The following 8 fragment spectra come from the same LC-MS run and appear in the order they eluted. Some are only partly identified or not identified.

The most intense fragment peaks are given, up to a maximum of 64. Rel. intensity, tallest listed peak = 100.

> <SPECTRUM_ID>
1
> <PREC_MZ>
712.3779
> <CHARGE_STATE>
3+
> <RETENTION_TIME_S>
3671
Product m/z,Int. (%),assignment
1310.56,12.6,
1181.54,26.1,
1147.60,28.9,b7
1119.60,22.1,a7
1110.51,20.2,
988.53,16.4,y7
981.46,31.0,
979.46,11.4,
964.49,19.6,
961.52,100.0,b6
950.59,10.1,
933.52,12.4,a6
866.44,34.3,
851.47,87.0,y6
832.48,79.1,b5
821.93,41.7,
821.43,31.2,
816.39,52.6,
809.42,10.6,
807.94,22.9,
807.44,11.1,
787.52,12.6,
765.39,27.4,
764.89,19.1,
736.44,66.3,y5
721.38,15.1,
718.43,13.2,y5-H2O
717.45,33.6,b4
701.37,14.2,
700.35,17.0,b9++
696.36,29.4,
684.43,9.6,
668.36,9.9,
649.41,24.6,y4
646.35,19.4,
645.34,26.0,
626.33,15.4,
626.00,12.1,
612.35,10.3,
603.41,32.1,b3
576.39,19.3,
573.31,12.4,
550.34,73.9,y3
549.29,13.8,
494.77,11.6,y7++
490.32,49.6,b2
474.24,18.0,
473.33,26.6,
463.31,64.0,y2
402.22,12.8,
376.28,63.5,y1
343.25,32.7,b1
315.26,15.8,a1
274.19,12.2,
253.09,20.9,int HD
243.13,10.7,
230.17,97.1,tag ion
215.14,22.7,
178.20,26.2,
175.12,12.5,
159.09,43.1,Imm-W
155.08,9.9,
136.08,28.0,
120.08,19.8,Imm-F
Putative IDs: {"[+229.1629]-IFINN[+0.9840]EWHDSVSSK[+229.1629]": 0.75, "[+229.1629]-IFIN[+0.9840]NEWHDSVSSK[+229.1629]": 0.25}
The doubt is over which residue is modified.

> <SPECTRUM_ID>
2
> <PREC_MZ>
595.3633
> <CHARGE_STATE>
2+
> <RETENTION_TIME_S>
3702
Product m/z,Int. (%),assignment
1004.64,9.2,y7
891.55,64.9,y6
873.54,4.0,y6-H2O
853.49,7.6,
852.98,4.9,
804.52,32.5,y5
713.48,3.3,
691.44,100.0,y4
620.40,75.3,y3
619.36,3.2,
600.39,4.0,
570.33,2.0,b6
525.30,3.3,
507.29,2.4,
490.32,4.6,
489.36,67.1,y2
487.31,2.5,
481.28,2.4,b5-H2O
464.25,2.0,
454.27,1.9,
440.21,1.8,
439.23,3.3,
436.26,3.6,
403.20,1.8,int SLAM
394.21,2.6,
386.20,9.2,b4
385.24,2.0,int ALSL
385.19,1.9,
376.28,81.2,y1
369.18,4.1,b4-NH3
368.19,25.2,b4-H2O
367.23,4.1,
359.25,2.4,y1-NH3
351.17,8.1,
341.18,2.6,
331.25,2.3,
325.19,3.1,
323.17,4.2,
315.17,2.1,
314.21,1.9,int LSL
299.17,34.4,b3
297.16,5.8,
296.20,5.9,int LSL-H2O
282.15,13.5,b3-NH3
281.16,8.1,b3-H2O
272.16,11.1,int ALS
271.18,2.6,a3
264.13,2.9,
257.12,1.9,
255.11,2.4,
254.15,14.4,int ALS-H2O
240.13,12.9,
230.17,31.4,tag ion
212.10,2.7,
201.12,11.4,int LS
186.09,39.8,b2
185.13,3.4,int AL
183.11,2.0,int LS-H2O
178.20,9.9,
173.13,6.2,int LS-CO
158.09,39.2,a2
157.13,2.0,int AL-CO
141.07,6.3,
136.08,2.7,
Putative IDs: {"NALSLAMLK[+229.1629]": 0.99}
Error: +1.5 ppm
Cleavages seen: 7 of 8

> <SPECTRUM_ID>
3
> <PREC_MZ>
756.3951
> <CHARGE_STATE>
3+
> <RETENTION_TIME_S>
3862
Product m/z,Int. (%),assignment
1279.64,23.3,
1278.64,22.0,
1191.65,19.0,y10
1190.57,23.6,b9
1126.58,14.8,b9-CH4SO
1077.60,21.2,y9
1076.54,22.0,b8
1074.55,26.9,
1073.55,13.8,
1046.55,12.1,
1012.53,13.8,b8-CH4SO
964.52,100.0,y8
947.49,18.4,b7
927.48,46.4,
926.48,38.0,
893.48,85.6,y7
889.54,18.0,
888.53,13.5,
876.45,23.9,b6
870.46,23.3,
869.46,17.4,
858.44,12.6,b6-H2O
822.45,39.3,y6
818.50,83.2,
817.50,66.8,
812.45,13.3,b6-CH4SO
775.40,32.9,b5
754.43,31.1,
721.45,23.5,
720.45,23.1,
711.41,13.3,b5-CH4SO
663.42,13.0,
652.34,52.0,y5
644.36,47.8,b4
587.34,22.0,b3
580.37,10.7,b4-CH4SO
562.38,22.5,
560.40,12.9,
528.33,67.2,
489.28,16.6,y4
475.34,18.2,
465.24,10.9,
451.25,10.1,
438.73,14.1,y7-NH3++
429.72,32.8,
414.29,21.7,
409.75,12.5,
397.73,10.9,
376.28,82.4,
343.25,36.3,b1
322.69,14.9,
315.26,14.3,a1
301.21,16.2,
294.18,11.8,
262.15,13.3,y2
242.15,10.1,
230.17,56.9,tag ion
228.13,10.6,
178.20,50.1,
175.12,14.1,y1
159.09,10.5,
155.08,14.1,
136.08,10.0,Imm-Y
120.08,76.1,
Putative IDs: {"[+229.1629]-LPM[+15.9949]GMTAENLAAK[+42.0106]YNISR": 0.85}
Error: -0.8 ppm
Cleavages seen: 15 of 17

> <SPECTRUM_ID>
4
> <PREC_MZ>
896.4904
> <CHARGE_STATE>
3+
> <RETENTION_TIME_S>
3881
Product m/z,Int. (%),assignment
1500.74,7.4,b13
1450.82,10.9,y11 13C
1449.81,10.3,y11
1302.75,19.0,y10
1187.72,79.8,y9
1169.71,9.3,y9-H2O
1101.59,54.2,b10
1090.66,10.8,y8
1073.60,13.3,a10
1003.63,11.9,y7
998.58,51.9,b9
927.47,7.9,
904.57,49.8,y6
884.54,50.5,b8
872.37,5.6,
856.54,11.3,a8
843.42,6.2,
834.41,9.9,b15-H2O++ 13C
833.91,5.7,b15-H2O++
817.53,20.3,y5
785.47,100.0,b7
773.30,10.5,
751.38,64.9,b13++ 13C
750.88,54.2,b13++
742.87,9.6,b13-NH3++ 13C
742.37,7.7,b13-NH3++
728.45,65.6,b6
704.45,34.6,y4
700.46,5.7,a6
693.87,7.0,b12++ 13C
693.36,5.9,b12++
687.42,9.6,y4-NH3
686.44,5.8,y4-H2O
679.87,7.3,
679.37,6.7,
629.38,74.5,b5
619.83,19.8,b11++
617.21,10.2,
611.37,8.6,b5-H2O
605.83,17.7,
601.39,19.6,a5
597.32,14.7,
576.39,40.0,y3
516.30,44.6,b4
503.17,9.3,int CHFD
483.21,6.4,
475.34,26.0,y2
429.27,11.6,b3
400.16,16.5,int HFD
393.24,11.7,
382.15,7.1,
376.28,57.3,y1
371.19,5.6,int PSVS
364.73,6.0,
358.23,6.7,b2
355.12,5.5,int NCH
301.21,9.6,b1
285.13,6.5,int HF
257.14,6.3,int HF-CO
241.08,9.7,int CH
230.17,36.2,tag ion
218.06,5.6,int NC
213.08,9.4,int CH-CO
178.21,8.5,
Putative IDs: {"[+229.1629]-AGASIVGVNCHFDPSVSLQTVK[+229.1629]": 0.99}
Error: -0.9 ppm
Cleavages seen: 21 of 21

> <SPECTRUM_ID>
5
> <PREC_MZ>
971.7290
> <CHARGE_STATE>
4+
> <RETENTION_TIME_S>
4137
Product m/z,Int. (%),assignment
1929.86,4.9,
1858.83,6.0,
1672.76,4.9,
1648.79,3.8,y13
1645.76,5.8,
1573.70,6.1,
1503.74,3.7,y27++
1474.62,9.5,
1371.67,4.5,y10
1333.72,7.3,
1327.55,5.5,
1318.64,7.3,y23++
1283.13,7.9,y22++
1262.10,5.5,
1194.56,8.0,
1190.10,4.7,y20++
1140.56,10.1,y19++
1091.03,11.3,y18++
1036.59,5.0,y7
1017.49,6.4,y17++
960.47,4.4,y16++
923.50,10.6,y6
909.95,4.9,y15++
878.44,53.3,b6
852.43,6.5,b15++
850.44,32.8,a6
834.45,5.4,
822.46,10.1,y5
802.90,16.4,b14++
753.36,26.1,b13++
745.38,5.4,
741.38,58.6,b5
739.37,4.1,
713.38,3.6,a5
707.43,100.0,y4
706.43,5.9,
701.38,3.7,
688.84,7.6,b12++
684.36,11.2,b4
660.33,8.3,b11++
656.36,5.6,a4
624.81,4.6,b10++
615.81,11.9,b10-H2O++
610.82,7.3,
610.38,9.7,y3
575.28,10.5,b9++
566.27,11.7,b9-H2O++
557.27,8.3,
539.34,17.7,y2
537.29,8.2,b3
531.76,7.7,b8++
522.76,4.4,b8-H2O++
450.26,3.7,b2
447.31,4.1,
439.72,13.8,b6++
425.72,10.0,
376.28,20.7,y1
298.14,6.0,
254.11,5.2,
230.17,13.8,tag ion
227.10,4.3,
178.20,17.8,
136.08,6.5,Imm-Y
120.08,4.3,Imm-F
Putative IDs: {"[+229.1629]-GYSFGHPSSVAGEVVFNTGLGGYPEALTDPAYK[+229.1629] with a calcium ion in place of two protons (+37.947 Da); the site is not settled": 0.90}

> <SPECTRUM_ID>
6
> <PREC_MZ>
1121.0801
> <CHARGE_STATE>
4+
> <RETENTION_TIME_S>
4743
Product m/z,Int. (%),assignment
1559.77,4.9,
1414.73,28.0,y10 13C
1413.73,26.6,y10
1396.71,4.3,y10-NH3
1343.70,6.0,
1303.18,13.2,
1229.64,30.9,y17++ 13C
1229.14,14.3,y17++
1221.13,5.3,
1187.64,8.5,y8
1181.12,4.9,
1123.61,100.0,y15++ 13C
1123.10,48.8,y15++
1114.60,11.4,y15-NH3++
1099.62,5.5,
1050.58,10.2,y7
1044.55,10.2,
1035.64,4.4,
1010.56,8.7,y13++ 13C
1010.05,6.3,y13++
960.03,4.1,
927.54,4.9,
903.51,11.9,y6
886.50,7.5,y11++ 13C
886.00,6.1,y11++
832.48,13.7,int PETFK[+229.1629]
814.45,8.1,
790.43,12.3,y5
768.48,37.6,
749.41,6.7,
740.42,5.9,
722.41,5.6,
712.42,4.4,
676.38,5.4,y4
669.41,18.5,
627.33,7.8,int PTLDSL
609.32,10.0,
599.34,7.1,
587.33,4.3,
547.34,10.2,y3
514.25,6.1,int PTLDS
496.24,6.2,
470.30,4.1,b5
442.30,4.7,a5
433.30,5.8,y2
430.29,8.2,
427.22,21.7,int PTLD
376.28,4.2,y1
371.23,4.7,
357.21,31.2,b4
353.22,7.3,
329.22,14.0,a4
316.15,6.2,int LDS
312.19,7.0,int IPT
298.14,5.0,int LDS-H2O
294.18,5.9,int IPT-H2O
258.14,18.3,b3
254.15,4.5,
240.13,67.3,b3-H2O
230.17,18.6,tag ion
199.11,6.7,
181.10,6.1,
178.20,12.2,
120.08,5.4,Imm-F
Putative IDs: {"GTVVIPTLDSLLFDNYEFPDPETFK[+229.1629]PEHFLNENGK[+229.1629]": 0.90}
Error: +0.6 ppm
Cleavages seen: 16 of 34

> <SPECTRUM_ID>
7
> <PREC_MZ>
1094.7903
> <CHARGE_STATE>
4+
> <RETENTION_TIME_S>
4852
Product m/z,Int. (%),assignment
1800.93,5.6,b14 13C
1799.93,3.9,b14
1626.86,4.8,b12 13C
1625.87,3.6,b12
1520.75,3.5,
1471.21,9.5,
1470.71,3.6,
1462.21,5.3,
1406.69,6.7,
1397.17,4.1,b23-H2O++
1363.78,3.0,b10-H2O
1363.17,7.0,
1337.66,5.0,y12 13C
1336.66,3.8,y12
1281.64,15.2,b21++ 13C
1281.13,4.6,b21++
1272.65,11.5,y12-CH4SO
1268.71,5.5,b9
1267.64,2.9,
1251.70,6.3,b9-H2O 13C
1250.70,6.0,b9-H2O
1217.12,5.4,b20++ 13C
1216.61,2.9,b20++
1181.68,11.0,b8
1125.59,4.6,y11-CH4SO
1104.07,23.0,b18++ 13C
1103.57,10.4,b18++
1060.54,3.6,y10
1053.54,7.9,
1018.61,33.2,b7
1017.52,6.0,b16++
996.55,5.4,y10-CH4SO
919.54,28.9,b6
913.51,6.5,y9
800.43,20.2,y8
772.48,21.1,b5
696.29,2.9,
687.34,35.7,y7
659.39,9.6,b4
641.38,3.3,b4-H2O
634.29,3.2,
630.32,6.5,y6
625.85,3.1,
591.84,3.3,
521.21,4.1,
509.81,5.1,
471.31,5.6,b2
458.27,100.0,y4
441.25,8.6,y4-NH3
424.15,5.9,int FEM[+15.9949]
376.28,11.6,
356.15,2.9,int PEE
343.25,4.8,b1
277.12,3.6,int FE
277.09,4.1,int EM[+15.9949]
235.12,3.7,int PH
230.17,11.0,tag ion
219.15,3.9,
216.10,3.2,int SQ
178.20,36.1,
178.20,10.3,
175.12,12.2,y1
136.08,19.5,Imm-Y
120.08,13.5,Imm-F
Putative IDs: {"[+229.1629]-IQTSLFVYSIEDSSPHATPEEYSQVFEM[+15.9949]LLGGDPSVR isolated at M+2": 0.98}
Cleavages seen: 22 of 36

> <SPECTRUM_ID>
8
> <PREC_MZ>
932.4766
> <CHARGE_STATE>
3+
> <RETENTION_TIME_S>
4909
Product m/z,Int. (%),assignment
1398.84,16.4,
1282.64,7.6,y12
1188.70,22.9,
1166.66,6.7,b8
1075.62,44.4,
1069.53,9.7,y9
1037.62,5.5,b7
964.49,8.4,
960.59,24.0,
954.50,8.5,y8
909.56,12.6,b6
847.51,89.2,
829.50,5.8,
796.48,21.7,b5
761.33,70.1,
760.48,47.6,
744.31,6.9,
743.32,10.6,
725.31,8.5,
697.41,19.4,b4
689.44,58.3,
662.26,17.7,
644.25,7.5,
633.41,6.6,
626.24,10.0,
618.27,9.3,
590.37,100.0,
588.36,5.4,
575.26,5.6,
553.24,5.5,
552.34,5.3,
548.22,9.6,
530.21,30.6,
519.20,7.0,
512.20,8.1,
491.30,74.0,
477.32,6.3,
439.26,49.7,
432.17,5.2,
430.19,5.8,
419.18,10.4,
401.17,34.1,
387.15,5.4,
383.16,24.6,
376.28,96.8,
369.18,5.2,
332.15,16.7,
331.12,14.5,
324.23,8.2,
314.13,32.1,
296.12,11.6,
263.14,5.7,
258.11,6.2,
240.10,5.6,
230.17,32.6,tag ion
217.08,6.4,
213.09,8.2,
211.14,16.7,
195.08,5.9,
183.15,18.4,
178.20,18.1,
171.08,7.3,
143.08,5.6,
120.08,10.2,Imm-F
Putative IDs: {"[+229.1629]-PIQEVLQEMTDGGVDFSFEVIGR": 0.90}
Error: +1.0 ppm
Cleavages seen: 8 of 22

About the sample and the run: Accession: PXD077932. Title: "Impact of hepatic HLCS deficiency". Sample organism: Mus musculus. The sample: run type: fraction series; material: liver; genotype: Hlcs floxed; time: 24 h fasted; tmt mix: eGFP-injected control and iCre-injected Hlcs liver knockout; fraction: 7. For digestion, trypsin was used. How were the spectra acquired? On Orbitrap Fusion Lumos, using HCD.